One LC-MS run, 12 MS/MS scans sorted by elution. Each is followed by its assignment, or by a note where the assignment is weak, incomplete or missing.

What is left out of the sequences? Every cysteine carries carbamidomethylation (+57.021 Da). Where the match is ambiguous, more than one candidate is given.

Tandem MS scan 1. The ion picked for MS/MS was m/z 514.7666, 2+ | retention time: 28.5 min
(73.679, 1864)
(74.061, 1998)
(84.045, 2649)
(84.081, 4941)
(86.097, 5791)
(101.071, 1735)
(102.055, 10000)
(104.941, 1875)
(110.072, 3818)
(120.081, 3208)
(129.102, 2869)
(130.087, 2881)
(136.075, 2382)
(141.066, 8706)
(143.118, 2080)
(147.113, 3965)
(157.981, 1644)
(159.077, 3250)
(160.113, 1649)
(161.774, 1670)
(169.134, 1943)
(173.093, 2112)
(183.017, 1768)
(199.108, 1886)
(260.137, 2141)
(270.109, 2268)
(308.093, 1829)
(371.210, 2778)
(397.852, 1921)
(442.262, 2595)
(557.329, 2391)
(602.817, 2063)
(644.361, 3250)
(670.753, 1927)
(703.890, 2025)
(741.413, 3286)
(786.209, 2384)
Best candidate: GTEPSPAELK
P(correct): 0.99
Calculated monoisotopic mass: 1027.5186 Da; Backbone bonds with an ion: 5 of 9; Neutral mass: 1027.519 Da
Annotation: T immonium = 74.061; E-H2O immonium = 84.045; K-NH3 immonium = 84.081; L/I immonium = 86.097; E immonium = 102.055; y(1)-H2O = 129.102; y(1)-NH3 = 130.087; b(2)-H2O = 141.066; y(1) = 147.113; b(2) = 159.077; b(3)-H2O = 270.109; y(7)++ = 371.210; y(4)-H2O = 442.262; y(5) = 557.329; y(6) = 644.361; y(7) = 741.413

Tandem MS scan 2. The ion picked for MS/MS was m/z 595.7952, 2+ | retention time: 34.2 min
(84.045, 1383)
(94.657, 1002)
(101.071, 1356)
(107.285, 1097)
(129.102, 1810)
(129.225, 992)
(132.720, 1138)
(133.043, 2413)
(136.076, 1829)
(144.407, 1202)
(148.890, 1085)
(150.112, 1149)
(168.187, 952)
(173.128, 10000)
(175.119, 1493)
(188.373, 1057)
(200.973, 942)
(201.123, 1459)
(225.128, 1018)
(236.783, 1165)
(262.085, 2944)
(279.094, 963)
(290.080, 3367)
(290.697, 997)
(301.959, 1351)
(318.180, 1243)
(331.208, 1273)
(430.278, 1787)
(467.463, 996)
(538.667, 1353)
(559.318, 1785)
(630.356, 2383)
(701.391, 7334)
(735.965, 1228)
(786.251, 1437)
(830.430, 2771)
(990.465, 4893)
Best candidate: TVCEAAEVGVR
P(correct): 0.99
Calculated monoisotopic mass: 1189.5761 Da; Backbone bonds with an ion: 8 of 10; Neutral mass: 1189.576 Da
Annotation: E-H2O immonium = 84.045; C(cam) immonium = 133.043; a(2) = 173.128; y(1) = 175.119; b(2) = 201.123; internal-CE-CO = 262.085; internal-CE = 290.080; y(3) = 331.208; y(4) = 430.278; y(5) = 559.318; y(6) = 630.356; y(7) = 701.391; y(8) = 830.430; y(9) = 990.465

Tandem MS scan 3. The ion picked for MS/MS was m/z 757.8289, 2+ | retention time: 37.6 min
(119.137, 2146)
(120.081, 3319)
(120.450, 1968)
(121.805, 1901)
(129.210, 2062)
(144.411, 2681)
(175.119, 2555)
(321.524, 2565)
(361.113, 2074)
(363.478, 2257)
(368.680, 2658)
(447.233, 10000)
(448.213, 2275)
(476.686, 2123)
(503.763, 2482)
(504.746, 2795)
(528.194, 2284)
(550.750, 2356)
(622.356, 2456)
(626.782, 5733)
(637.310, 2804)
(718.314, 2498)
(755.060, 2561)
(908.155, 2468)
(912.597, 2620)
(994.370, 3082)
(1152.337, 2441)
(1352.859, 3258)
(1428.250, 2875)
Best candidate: FDEDDTRDAQFR
P(correct): 0.90
Calculated monoisotopic mass: 1513.6433 Da; Backbone bonds with an ion: 5 of 11; Neutral mass: 1513.643 Da
Annotation: F immonium = 120.081; y(1) = 175.119; y(7)++ = 447.233; y(8)++ = 504.746; y(10)++ = 626.782; b(8) = 994.370

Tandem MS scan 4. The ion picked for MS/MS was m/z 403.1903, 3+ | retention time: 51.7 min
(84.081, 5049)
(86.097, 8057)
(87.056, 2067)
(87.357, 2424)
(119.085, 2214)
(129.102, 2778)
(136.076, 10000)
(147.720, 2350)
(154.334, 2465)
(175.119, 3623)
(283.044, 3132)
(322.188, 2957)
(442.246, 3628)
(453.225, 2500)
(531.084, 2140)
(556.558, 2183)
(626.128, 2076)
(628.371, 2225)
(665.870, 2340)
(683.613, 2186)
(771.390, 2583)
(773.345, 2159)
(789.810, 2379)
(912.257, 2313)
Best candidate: KYADYNMFR
P(correct): 0.90
Calculated monoisotopic mass: 1206.5492 Da; Backbone bonds with an ion: 3 of 8; Neutral mass: 1206.549 Da
Annotation: K-NH3 immonium = 84.081; N immonium = 87.056; Y immonium = 136.076; y(1) = 175.119; y(2) = 322.188; y(3) = 453.225

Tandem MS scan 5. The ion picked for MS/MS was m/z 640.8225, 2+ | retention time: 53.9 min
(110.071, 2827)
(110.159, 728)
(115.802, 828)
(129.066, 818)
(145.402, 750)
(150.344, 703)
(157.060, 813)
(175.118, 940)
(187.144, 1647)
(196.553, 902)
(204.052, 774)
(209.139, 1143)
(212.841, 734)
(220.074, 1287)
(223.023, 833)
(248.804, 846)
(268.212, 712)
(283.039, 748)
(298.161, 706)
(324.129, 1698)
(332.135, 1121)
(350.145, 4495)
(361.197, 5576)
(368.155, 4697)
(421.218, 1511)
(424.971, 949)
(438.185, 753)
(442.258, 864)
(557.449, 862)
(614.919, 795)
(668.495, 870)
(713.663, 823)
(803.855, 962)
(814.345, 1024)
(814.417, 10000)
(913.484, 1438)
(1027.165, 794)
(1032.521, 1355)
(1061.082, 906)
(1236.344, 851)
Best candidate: ETHVPLQDWR
P(correct): 0.90
Calculated monoisotopic mass: 1279.6309 Da; Backbone bonds with an ion: 4 of 9; Neutral mass: 1279.630 Da
Annotation: H immonium = 110.071; y(1) = 175.118; b(3)-H2O = 350.145; y(2) = 361.197; b(3) = 368.155; y(6) = 814.417; y(7) = 913.484

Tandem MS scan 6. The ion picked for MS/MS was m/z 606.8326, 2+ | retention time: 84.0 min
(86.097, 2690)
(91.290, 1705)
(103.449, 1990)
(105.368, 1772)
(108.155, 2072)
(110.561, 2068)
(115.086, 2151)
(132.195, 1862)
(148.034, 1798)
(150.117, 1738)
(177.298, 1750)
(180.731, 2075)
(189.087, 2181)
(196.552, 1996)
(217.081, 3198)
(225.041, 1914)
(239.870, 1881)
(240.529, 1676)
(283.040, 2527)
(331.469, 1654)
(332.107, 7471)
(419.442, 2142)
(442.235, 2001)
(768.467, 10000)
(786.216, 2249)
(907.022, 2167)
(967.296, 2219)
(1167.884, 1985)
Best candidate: SEDLPQLALAR
P(correct): 0.90
Calculated monoisotopic mass: 1211.6510 Da; Backbone bonds with an ion: 3 of 10; Neutral mass: 1211.651 Da
Annotation: L/I immonium = 86.097; a(2) = 189.087; b(2) = 217.081; b(3) = 332.107; y(7) = 768.467

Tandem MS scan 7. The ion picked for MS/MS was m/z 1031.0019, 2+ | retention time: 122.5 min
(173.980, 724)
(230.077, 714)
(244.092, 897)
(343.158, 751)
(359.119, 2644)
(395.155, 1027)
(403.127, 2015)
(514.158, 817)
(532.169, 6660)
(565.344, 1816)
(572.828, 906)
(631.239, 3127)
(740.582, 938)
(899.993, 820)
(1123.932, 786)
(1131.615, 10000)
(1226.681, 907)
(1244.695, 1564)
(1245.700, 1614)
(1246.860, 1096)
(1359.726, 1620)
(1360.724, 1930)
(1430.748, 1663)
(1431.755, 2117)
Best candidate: (ac)-MDNEVADLPSGPLDVYRK
P(correct): 0.90
Calculated monoisotopic mass: 2059.9885 Da; Backbone bonds with an ion: 7 of 17; Neutral mass: 2059.989 Da
Annotation: internal-DN = 230.077; internal-NE = 244.092; internal-NEV = 343.158; internal-DNE = 359.119; b(3) = 403.127; b(4)-H2O = 514.158; b(4) = 532.169; y(4) = 565.344; b(5) = 631.239; y(10) = 1131.615; y(11)-H2O = 1226.681; y(11) = 1244.695; y(11) isotope = 1245.700; y(12) = 1359.726; y(12) isotope = 1360.724; y(13) = 1430.748; y(13) isotope = 1431.755

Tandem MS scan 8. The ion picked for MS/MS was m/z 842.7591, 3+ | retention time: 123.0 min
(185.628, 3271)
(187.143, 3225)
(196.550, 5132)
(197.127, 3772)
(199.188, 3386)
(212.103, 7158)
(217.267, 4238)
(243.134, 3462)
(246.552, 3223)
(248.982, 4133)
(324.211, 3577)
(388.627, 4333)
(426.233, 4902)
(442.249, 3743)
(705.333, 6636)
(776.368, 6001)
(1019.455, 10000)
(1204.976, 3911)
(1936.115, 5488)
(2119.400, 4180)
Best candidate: LEISGNVPNITGAQINEAACDLAR
P(correct): 0.60
Competing matches: something unlisted (0.40)
Neutral mass: 2525.255 Da
Annotation: b(2) = 243.134; internal-PNIT = 426.233; y(6) = 705.333; y(7) = 776.368; y(9) = 1019.455

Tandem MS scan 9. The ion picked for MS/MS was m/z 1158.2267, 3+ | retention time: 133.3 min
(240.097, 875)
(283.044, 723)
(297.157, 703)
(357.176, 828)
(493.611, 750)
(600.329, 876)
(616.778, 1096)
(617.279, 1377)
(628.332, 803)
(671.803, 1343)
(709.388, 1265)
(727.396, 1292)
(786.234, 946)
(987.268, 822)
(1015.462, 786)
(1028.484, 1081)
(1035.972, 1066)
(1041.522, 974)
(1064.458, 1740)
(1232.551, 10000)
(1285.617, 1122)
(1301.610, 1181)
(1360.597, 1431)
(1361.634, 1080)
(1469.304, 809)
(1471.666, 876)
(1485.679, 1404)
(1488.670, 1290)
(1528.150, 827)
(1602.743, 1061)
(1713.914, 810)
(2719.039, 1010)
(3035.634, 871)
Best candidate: EQVSALVENAVGGQSMGTLIQQPAGCGEQNMIR
P(correct): 0.90
Calculated monoisotopic mass: 3471.6545 Da; Backbone bonds with an ion: 8 of 32; Neutral mass: 3471.658 Da
Annotation: b(2)-H2O = 240.097; internal-QPA = 297.157; b(3) = 357.176; y(11)++ = 616.778; y(11)++ isotope = 617.279; b(6) = 628.332; y(12)-H2O++ = 671.803; b(7)-H2O = 709.388; b(7) = 727.396; b(10) = 1041.522; y(9) = 1064.458; y(11) = 1232.551; y(12) = 1360.597; y(13) = 1488.670

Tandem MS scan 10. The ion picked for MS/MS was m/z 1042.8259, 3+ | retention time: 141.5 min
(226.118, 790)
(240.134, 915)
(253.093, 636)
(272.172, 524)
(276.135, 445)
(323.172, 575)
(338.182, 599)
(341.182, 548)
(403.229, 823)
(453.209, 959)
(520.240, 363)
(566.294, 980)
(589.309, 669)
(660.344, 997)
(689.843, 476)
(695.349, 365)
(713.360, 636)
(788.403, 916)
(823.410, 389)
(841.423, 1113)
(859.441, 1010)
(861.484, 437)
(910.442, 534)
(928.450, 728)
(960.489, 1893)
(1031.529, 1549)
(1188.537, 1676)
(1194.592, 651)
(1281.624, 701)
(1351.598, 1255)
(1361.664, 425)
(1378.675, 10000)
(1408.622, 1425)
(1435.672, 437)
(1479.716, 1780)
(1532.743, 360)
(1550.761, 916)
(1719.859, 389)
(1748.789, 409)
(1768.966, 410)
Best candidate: TVHDIFQSMEYGPAATPSYATAQAWLDR
P(correct): 0.99
Calculated monoisotopic mass: 3125.4553 Da; Backbone bonds with an ion: 21 of 27; Neutral mass: 3125.456 Da
Annotation: internal-GPA = 226.118; internal-PAA = 240.134; internal-HD = 253.093; internal-FQ = 276.135; b(3) = 338.182; internal-PAAT = 341.182; y(3) = 403.229; b(4) = 453.209; internal-PSYAT = 520.240; b(5) = 566.294; y(4) = 589.309; y(5) = 660.344; y(12)++ = 689.843; b(6)-H2O = 695.349; b(6) = 713.360; y(6) = 788.403; b(7)-H2O = 823.410; b(7) = 841.423; y(7) = 859.441; b(8)-H2O = 910.442; b(8) = 928.450; y(8) = 960.489; y(9) = 1031.529; b(10) = 1188.537; y(10) = 1194.592; y(11) = 1281.624; b(11) = 1351.598; y(12) = 1378.675; b(12) = 1408.622; y(13) = 1479.716; y(14)-H2O = 1532.743; y(14) = 1550.761; b(16) = 1748.789

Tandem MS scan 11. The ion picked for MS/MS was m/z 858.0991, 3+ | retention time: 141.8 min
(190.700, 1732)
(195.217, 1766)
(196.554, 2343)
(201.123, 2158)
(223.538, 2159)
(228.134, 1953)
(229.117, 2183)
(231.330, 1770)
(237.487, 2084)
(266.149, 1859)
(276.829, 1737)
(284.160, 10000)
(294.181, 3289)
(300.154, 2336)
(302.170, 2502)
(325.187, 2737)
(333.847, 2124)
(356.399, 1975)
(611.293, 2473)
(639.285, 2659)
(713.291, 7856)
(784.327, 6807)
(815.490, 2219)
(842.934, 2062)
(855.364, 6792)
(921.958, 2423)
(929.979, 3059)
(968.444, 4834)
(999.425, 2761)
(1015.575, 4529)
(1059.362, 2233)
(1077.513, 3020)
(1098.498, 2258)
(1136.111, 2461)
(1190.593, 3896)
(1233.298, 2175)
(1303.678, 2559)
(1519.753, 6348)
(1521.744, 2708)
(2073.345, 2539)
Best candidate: STILSLDWHPNNILLAAGSCDFK
P(correct): 0.90
Calculated monoisotopic mass: 2571.2792 Da; Backbone bonds with an ion: 8 of 22; Neutral mass: 2571.275 Da
Annotation: internal-LS = 201.123; internal-NI = 228.134; internal-LD = 229.117; b(3)-H2O = 284.160; y(2) = 294.181; b(3) = 302.170; y(6) = 713.291; y(7) = 784.327; y(8) = 855.364; y(16)++ = 921.958; y(9) = 968.444; y(14) = 1519.753

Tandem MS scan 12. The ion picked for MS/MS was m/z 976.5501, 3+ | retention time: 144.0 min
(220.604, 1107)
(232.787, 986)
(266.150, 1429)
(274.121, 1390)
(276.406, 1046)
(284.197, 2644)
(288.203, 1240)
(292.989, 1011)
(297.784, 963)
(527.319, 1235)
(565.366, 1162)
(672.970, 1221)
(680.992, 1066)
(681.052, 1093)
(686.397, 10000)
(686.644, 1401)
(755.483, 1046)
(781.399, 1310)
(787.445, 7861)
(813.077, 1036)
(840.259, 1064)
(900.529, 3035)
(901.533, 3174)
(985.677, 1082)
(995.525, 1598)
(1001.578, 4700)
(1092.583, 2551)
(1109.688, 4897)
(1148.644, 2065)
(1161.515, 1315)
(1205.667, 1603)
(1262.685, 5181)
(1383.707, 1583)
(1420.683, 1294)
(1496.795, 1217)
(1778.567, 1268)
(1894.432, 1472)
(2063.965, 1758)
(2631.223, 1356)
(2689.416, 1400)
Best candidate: AVLVSLKPSTLPSVCLGGFTITPPAVFR
P(correct): 0.90
Calculated monoisotopic mass: 2926.6354 Da; Backbone bonds with an ion: 9 of 27; Neutral mass: 2926.628 Da
Annotation: internal-PPA = 266.150; internal-CL = 274.121; b(3) = 284.197; b(6)-H2O = 565.366; y(6) = 686.397; y(7) = 787.445; y(8) = 900.529; y(8) isotope = 901.533; y(9) = 1001.578; b(11) = 1109.688; y(10) = 1148.644; y(11) = 1205.667; y(12) = 1262.685

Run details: The sample was sourced from Sparus aurata. Proteolysis was carried out with trypsin. These spectra were measured on Q Exactive.